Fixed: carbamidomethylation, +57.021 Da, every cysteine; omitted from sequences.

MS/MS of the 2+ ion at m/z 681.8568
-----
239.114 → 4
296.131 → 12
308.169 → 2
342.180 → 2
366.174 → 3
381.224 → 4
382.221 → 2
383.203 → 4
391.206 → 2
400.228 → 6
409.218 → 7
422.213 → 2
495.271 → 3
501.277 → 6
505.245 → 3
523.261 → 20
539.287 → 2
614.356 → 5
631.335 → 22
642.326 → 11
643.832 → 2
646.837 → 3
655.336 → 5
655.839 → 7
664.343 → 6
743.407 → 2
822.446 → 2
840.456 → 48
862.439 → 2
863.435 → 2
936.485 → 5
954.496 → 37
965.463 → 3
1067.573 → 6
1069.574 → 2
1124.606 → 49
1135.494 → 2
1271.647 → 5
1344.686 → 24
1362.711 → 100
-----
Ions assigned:
239.114 → b2
296.131 → b3
308.169 → int(HGI)
366.174 → b7-18(2+)
381.224 → a4
382.221 → y3-18
383.203 → y3-17
391.206 → b4-18
400.228 → y3
409.218 → b4
422.213 → int(HGIN)
501.277 → y4
505.245 → b5-18
523.261 → b5
614.356 → y5
631.335 → y11(2+)
743.407 → y6
822.446 → y7-18
840.456 → y7
862.439 → b8
863.435 → b8 iso1
936.485 → y8-18
954.496 → y8
1067.573 → y9
1124.606 → y10
1362.711 → precursor
Candidates, best first: {"THGINPELTPQR": "confident"}
PTMs: none
Chemical formula: C58H95N19O19
Theoretical neutral mass: 1361.7052 Da
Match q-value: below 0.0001
Measured neutral mass: 1361.699 Da

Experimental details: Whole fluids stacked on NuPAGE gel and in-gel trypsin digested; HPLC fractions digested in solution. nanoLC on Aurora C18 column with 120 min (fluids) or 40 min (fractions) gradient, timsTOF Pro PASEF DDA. Digestion protease: trypsin. The instrument used was timsTOF Pro.